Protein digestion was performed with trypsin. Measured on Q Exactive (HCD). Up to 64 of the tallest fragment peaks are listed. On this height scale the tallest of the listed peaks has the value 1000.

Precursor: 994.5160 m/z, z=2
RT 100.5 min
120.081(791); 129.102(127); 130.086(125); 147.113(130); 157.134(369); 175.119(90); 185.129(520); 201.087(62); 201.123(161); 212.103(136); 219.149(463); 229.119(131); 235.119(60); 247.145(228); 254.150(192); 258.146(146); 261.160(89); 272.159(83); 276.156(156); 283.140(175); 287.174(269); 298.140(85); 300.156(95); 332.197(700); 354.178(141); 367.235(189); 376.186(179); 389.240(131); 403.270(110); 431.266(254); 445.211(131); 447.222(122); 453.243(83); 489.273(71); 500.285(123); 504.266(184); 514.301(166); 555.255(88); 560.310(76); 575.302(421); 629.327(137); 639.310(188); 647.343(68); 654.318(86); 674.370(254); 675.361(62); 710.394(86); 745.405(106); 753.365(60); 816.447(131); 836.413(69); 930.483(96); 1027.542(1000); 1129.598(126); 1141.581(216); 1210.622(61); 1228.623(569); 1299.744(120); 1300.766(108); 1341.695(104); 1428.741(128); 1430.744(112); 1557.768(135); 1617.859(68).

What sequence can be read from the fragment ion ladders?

The precursor at m/z 994.5160, charge 2+, has a neutral mass of 1987.017 Da.

y series from the C-terminal end, starting value H2O + H+ (19.018):
y1 147.113: +128.095 = K
y2 276.156: +129.043 = E
y3 389.240: +113.084 = L/I
y4 504.266: +115.026 = D
y5 575.302: +71.036 = A
y6 674.370: +99.068 = V
y7 745.405: +71.035 = A
y8 816.447: +71.042 = A
y9 930.483: +114.036 = N
y10 1027.542: +97.059 = P
y11 1141.581: +114.039 = N
y12 1228.623: +87.042 = S
y13 1341.695: +113.072 = L/I
y14 1428.741: +87.046 = S
y15 1557.768: +129.027 = E
Step from the final y ion to the whole peptide (MH+): 430.26 = an unread stretch

b series, N-terminal residue first, counted from a proton (1.007):
b2 185.129: +184.122 = a mass that would fit A + L/I
b3 332.197: +147.068 = F
b4 431.266: +99.069 = V
b5 560.310: +129.044 = E
b6 647.343: +87.033 = S

These singly charged ions give only part of the sequence: <184.122>FVESLSNPNAAVADLEK. L is written for L/I.

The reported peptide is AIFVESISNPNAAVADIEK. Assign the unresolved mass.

184.122 Da is AI, whose residues add up to 184.121.
Its calculated mass is 1987.026 Da, and the precursor gives 1987.017.

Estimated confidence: 0.99
Matched peaks: 120.081: immonium F, 129.102: y1-H2O, 130.086: y1-NH3, 147.113: y1, 157.134: a2, 185.129: b2, 201.123: SI internal, 212.103: NP internal, 219.149: FV-CO internal, 229.119: VE internal, 247.145: FV internal, 258.146: y2-H2O, 261.160: IF internal, 276.156: y2, 283.140: PNA internal, 300.156: ADI internal, 332.197: b3, 354.178: PNAA internal, 376.186: FVE internal, 389.240: y3, 403.270: a4, 431.266: b4, 453.243: PNAAV internal, 489.273: IFVE internal, 504.266: y4, 560.310: b5, 575.302: y5, 629.327: b6-H2O, 647.343: b6, 674.370: y6, 745.405: y7, 816.447: y8, 930.483: y9, 1027.542: y10, 1141.581: y11, 1210.622: y12-H2O, 1228.623: y12, 1341.695: y13, 1428.741: y14, 1557.768: y15